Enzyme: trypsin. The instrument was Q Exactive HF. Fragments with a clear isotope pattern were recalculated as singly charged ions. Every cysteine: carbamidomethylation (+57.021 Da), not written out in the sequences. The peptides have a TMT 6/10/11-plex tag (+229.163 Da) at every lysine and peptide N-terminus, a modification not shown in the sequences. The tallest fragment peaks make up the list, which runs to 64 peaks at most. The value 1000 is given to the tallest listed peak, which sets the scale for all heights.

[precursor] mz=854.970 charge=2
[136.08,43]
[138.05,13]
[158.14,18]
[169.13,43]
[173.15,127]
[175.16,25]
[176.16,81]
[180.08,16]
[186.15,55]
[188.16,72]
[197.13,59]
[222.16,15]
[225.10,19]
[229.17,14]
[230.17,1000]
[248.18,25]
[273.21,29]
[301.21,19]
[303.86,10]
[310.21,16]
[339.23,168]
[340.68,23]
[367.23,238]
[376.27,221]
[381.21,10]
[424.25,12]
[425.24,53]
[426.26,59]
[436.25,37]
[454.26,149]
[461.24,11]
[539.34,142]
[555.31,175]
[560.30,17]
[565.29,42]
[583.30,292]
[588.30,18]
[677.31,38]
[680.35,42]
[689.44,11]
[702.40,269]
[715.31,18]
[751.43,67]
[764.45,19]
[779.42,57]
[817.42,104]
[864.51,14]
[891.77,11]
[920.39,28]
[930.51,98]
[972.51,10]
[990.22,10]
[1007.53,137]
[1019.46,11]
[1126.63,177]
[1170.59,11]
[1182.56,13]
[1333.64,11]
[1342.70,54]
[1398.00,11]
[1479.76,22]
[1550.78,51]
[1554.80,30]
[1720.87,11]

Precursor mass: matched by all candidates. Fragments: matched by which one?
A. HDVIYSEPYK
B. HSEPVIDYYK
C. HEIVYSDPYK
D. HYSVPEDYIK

Candidate B. b and y ions that find a matching peak: 6 for A, 14 for B, 8 for C and 4 for D.

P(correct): 0.99
Peak annotations:
- y1, 376.27
- y2, 539.34
- y3, 702.40
- y4, 817.42
- y5, 930.51
- y7, 1126.63
- y9, 1342.70
- b1, 367.23
- b2, 454.26
- b3, 583.30
- b4, 680.35
- b5, 779.42
- b7, 1007.53
- b8, 1170.59
- b2-H2O, 436.25
- b3-H2O, 565.29
- b5-H2O²⁺, 381.21
- a1, 339.23
- a2, 426.26
- a3, 555.31
- a5, 751.43
- int(PV-CO), 169.13
- int(PV), 197.13
- int(PVI), 310.21
- int(PVID), 425.24
- int(PVIDY), 588.30
- imm(Y), 136.08
- cleaved tag, 230.17